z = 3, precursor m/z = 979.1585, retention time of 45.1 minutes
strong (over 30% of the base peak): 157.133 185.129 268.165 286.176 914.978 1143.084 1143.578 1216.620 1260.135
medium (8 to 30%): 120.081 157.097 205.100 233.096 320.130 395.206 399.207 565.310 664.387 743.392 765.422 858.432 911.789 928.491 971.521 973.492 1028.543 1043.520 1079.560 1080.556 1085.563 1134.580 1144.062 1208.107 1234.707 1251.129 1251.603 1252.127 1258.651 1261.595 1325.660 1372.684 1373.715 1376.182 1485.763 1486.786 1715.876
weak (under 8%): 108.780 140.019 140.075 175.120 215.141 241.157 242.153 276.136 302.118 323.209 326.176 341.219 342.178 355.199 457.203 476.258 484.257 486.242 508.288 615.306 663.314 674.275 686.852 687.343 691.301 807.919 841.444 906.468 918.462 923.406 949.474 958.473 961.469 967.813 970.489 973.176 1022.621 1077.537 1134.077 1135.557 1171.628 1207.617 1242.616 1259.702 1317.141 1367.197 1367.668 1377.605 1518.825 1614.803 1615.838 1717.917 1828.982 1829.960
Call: ALTMSFDNNLLTELNSKDYTVGLGYR
Est. probability: 99%
Also possible: nothing close
Modifications: none | Formula: C129H203N33O43S | Calculated monoisotopic mass: 2934.4433 Da | Matched intensity: 78% | Bonds covered: 23 of 25 | Source protein: Gliding motility protein SprA N-terminal domain-containing protein (Celly_1877, F0RCK3)
Marked peaks:
* 120.08 = imm. F
* 157.10 = int. VG
* 157.13 = a2
* 175.12 = y1
* 185.13 = b2
* 205.10 = int. TM-CO
* 215.14 = int. LT
* 233.10 = int. TM
* 268.17 = b3-H2O
* 286.18 = b3
* 302.12 = int. TMS-H2O
* 320.13 = int. TMS
* 341.22 = int. NLL
* 342.18 = int. NNL
* 395.21 = y3
* 399.21 = b4-H2O
* 457.20 = int. DNNL
* 486.24 = b5-H2O
* 508.29 = y4
* 565.31 = y5
* 664.39 = y6
* 686.85 = y12(2+)
* 743.39 = y13(2+)
* 765.42 = y7
* 807.92 = y14(2+)
* 858.43 = y15(2+)
* 906.47 = y16-NH3(2+)
* 914.98 = y16(2+)
* 928.49 = y8
* 971.52 = y17(2+)
* 973.49 = prec-NH3(3+)
* 1028.54 = y18(2+)
* 1043.52 = y9
* 1085.56 = y19(2+)
* 1134.08 = y20-H2O(2+)
* 1134.58 = y20-NH3(2+)
* 1143.08 = y20(2+)
* 1143.58 = y20(2+) iso1
* 1171.63 = y10
* 1207.62 = y21-H2O(2+)
* 1208.11 = y21-NH3(2+)
* 1216.62 = y21(2+)
* 1251.13 = y22-H2O(2+)
* 1251.60 = y22-NH3(2+)
* 1258.65 = y11
* 1260.14 = y22(2+)
* 1317.14 = y23-NH3(2+)
* 1325.66 = y23(2+)
* 1367.67 = y24-NH3(2+)
* 1372.68 = y12
* 1376.18 = y24(2+)
* 1485.76 = y13
* 1614.80 = y14
* 1715.88 = y15

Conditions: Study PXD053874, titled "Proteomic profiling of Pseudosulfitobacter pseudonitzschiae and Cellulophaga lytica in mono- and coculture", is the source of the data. The study's record names Cellulophaga lytica and Pseudosulfitobacter pseudonitzschiae. The protein sample was treated with trypsin for digestion. Instrument and fragmentation method: Orbitrap Exploris 480, HCD.